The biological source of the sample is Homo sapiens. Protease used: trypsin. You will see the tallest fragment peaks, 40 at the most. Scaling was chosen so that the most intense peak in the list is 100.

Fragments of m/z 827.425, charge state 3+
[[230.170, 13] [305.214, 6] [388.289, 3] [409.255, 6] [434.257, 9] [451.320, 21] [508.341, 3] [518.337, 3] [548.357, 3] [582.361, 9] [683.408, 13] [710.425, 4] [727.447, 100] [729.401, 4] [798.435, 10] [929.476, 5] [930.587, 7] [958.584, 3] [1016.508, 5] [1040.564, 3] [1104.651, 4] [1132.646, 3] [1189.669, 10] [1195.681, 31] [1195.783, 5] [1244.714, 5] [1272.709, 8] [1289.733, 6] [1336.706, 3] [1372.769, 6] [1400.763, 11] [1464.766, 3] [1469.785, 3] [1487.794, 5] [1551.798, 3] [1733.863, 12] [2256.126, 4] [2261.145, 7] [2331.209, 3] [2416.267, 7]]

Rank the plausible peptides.
  [TMTpro]-GRPMVISSGM[Oxidation]QSMDTMK[TMTpro] (secure, 99%)

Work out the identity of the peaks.
y1 451.320, y2 582.361, y3 683.408, y4 798.435, y5 929.476, y6 1016.508, b2 518.337, b6 958.584, b8 1132.646, b9 1189.669, b10 1336.706, b11 1464.766, b12 1551.798, b4-NH3 729.401, b10-CH4SO 1272.709, b11-CH4SO 1400.763, b12-CH4SO 1487.794, b14-CH4SO 1733.863, a6 930.587, a8 1104.651, whole tag 305.214

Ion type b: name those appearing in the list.
b2, b6, b8, b9, b10, b11 and b12.

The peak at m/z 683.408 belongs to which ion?
The ion at m/z 683.408 is y3, corresponding to the last 3 residues (TMK), charge 1+.

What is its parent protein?
N-acetylneuraminate-9-phosphate synthase (NANS, Q9NR45), residues 150 to 166.